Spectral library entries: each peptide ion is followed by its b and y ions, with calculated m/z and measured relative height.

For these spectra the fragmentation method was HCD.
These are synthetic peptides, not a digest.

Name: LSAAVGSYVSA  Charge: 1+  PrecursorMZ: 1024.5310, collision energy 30
	177.087=5 y2
	201.123=12 b2
	272.160=22 b3
	276.155=10 y3
	343.198=100 b4
	442.266=45 b5
	499.287=12 b6
	583.272=9 y6
	586.320=17 b7
	682.341=12 y7
	749.383=36 b8
	848.451=11 b9

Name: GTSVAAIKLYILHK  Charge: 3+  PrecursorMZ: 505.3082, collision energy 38
	147.113=47 y1
	159.076=61 b2
	246.108=4 b3
	284.172=100 y2
	397.256=58 y3
	457.795=27 y7++
	487.251=5 b6
	510.340=31 y4
	514.337=13 y8++
	549.855=12 y9++
	585.374=46 y10++
	634.908=10 y11++
	673.403=64 y5
	678.424=18 y12++
	786.487=87 y6
	914.582=63 y7
	1027.666=17 y8
	1098.703=11 y9
	1169.740=7 y10

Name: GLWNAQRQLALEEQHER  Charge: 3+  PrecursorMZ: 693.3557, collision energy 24
	171.113=4 b2
	175.119=23 y1
	285.143=6 y4++
	304.162=21 y2
	349.664=9 y5++
	357.192=19 b3
	413.720=4 b7++
	414.186=19 y6++
	441.220=21 y3
	470.728=30 y7++
	471.235=26 b4
	477.749=21 b8++
	506.246=21 y8++
	534.291=51 b9++
	569.279=27 y4
	569.809=69 b10++
	626.352=40 b11++
	690.873=19 b12++
	698.322=64 y5
	704.868=20 y11++
	768.898=36 y12++
	804.416=60 y13++
	826.432=16 b7
	827.364=83 y6
	861.438=93 y14++
	887.953=26 b15++
	940.448=80 y7
	952.474=19 b16++
	954.490=100 b8
	1011.485=61 y8
	1067.574=10 b9
	1138.612=26 b10

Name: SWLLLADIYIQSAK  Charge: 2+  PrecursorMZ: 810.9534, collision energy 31
	147.113=5 y1
	274.119=100 b2
	305.182=12 y3
	387.203=70 b3
	433.241=19 y4
	500.287=16 b4
	546.325=15 y5
	709.388=23 y6
	822.472=15 y7
	937.499=37 y8
	1008.536=63 y9
	1121.620=54 y10
	1234.704=30 y11
	1347.788=10 y12

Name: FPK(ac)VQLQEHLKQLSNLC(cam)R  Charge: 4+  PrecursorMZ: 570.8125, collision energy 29
	175.119=22 y1
	245.128=13 b2
	335.150=47 y2
	415.234=39 b3
	423.568=8 y10+++
	448.234=51 y3
	506.952=9 b12+++
	509.268=9 y12+++
	509.777=18 y8++
	514.302=29 b4
	544.647=7 b13+++
	562.277=98 y4
	566.319=40 y9++
	573.658=21 b14+++
	634.848=55 y10++
	642.361=34 b5
	649.309=100 y5
	679.374=44 y16+++
	699.370=36 y11++
	711.725=67 y17+++
	759.925=24 b12++
	762.393=37 y6
	763.399=40 y12++
	819.941=40 y13++
	883.970=13 y14++
	890.451=9 y7
	1018.546=9 y8

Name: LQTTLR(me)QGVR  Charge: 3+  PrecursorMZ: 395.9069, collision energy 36
	175.119=67 y1
	242.150=14 b2
	315.196=5 y5++
	331.209=23 y3
	371.738=13 y6++
	422.262=22 y7++
	459.267=47 y4
	472.785=100 y8++
	506.301=3 b9++
	536.815=50 y9++
	742.468=18 y6

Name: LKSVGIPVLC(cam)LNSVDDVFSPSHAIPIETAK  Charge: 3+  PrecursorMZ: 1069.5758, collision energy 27
	147.113=3 y1
	218.150=3 y2
	242.186=13 b2
	319.198=6 y3
	329.218=10 b3
	428.287=4 b4
	448.240=3 y4
	485.308=13 b5
	490.282=1 y9++
	582.325=7 y11++
	598.392=58 b6
	625.841=7 y12++
	658.377=39 y6
	699.375=3 y13++
	748.909=7 y14++
	771.461=4 y7
	794.513=4 b8
	806.422=4 y15++
	842.498=4 y8
	855.958=3 b16++
	863.936=1 y16++
	905.493=3 b17++
	907.598=4 b9
	956.986=1 y18++
	979.557=3 y9
	1014.008=3 y19++
	1022.543=3 b19++
	1070.550=66 y20++
	1150.565=10 y21++
	1163.642=15 y11
	1207.107=7 y22++
	1218.633=3 b23++
	1250.674=10 y12
	1256.641=1 y23++
	1275.175=8 b24++
	1305.168=100 y24++
	1361.710=3 y25++
	1390.220=11 y26++
	1397.742=6 y13
	1439.755=3 y27++
	1444.765=3 b27++
	1483.271=10 y28++
	1496.811=3 y14
	1611.838=1 y15
	1710.909=1 b16
	1726.865=3 y16

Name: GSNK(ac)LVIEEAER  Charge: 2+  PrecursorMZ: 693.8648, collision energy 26
	175.119=6 y1
	259.104=1 b3
	304.162=2 y2
	375.199=6 y3
	429.209=35 b4
	504.241=14 y4
	542.293=17 b5
	564.817=5 y9++
	621.838=6 y10++
	633.284=35 y5
	641.362=17 b6
	746.368=83 y6
	754.446=5 b7
	845.436=100 y7
	958.520=68 y8
	1128.626=10 y9
	1242.669=2 y10

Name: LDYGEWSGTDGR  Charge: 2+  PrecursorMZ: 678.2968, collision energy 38
	175.119=10 y1
	229.118=23 b2
	232.140=100 y2
	347.167=10 y3
	392.182=2 b3
	448.215=5 y4
	449.203=3 b4
	505.237=32 y5
	578.246=1 b5
	592.269=67 y6
	778.348=66 y7
	907.390=14 y8
	908.378=5 b8
	964.412=45 y9
	1127.475=17 y10
	1242.502=10 y11

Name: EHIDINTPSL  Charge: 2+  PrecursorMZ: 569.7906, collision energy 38
	110.071=27 imm. H
	132.102=23 y1
	219.134=38 y2
	267.109=100 b2
	316.187=83 y3
	380.193=54 b3
	495.220=71 b4
	608.304=36 b5
	722.347=27 b6
	823.394=11 b7

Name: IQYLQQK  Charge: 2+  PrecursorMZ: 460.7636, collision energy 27
	147.113=3 y1
	242.150=37 b2
	275.171=8 y2
	403.230=8 y3
	404.222=4 y6++
	405.213=9 b3
	516.314=13 y4
	679.377=100 y5
	807.436=24 y6